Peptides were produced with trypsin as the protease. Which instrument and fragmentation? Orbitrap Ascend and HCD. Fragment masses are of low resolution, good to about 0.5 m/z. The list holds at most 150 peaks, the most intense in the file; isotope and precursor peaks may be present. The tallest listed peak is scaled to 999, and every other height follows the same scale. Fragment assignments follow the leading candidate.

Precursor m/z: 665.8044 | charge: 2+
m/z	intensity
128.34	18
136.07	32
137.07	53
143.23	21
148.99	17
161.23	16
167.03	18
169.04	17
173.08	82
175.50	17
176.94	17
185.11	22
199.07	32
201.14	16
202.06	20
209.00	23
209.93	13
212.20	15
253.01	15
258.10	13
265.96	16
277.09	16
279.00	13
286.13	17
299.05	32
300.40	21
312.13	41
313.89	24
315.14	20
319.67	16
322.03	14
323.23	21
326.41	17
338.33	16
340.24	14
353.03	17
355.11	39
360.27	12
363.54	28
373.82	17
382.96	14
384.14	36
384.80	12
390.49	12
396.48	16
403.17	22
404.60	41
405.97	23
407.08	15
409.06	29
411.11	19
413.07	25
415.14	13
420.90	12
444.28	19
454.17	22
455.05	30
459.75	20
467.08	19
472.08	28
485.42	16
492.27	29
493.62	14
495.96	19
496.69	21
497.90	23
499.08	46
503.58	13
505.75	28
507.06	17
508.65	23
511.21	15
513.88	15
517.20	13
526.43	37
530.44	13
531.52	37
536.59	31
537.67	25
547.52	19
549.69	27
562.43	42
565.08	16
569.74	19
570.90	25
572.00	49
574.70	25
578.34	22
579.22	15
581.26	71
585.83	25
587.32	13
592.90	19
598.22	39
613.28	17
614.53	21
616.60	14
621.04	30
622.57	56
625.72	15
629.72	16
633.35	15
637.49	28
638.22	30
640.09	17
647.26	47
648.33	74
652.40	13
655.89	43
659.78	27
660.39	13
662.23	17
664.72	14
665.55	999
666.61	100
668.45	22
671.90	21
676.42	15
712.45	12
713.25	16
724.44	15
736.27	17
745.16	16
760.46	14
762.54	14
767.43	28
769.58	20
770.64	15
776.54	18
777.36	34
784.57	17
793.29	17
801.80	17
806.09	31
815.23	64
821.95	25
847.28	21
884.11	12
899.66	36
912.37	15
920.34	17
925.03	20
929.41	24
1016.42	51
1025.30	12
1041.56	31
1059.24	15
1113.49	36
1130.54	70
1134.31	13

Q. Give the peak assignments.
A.
173.08: a2
185.11: y1
201.14: b2
299.05: y2
315.14: b3
384.14: b4-H2O
413.07: y3
526.43: y4
676.42: b6
815.23: y6
929.41: y7
1016.42: y8
1130.54: y9

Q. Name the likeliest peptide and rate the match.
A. TVNSNC[+57.0215]EINNR[+10.0083] (prob. 0.99)